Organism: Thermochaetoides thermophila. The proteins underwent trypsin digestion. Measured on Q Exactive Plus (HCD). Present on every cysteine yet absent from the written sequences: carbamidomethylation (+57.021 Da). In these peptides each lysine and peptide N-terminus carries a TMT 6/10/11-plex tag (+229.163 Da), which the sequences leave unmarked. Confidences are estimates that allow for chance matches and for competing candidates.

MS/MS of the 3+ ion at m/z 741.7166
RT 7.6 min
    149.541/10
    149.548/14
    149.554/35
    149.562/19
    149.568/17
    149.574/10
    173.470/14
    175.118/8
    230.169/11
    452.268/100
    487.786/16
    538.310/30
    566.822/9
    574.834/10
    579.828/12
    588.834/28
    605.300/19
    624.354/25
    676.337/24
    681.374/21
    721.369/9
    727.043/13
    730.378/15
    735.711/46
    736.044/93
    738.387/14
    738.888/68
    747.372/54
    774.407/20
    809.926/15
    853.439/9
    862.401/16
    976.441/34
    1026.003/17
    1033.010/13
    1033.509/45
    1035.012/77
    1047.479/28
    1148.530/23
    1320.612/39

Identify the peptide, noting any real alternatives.
NKSDATTANDAASANASR
Match confidence: 99%

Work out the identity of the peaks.
y1 (175.118), tag ion (230.169), b4^2 (452.268), b5^2 (487.786), b6^2 (538.310), b7-18^2 (579.828), b7^2 (588.834), y6 (605.300), b8^2 (624.354), y7 (676.337), b9^2 (681.374), b10-17^2 (730.378), precursor-18^3 (735.711), precursor-17^3 (736.044), b10^2 (738.888), y8 (747.372), b11^2 (774.407), b12^2 (809.926), b13^2 (853.439), y9 (862.401), y10 (976.441), y11 (1047.479), y12 (1148.530), y14 (1320.612)

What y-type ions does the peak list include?
y1, y6, y7, y8, y9, y10, y11, y12 and y14.

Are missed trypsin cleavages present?
1, on the C-terminal side of K2.

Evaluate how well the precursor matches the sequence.
With a calculated m/z of 741.7170, the error comes to -0.6 ppm.

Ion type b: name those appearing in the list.
b4, b5, b6, b7, b8, b9, b10, b11, b12 and b13.